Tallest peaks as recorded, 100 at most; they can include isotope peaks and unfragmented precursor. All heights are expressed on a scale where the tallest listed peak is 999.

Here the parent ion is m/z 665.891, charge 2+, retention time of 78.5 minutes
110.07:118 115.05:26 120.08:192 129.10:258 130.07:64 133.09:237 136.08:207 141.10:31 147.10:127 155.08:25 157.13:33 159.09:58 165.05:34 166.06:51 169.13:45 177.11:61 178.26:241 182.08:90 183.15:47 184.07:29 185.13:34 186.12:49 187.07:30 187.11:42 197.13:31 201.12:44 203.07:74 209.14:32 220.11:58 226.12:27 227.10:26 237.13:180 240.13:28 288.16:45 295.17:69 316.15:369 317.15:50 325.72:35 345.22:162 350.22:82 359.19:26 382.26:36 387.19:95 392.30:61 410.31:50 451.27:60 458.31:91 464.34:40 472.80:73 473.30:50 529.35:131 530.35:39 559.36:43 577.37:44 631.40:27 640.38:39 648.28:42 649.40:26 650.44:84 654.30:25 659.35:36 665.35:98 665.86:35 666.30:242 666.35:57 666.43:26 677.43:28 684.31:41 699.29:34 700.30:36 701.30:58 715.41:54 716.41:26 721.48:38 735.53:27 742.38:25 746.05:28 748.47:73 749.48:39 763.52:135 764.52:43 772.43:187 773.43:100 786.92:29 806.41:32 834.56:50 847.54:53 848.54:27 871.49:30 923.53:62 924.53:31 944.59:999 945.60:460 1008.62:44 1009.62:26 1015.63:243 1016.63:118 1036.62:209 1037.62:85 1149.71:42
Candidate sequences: {"SDIAPVARLLIY": "99%"}
PTMs: none
Chemical formula: C62H103N15O17
Calculated mass: 1329.7656 Da
Share of listed intensity explained: 44%
Bond coverage: 9 of 11
Observed mass: 1329.767 Da
Residues the ladder does not order: S1-D2, R8-L9
Fragment ions:
mz,ion
182.08,y1
295.17,y2
677.43,y5
748.47,y6
847.54,y7
944.59,y8
472.80,y8²⁺
1015.63,y9
203.07,b2
316.15,b3
387.19,b4
923.53,b9
1036.62,b10
1149.71,b11
288.16,a3
359.19,a4
1008.62,a10
650.44,int PVARLL
136.08,imm(Y)
317.15,b3 13C
473.30,y8²⁺ 13C
749.48,y6 13C
848.54,y7 13C
924.53,b9 13C
945.60,y8 13C
1009.62,a10 13C
1016.63,y9 13C
1037.62,b10 13C

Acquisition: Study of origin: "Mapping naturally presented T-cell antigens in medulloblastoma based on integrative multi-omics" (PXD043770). The sample is from Homo sapiens. Experimental condition: material: brain tumor tissue; clinical group: medulloblastoma; extract: HLA class II immunoprecipitation (Tü39 and L243). Digestion protocol: none (no protease). Instrument and fragmentation method: Orbitrap Fusion Lumos, HCD.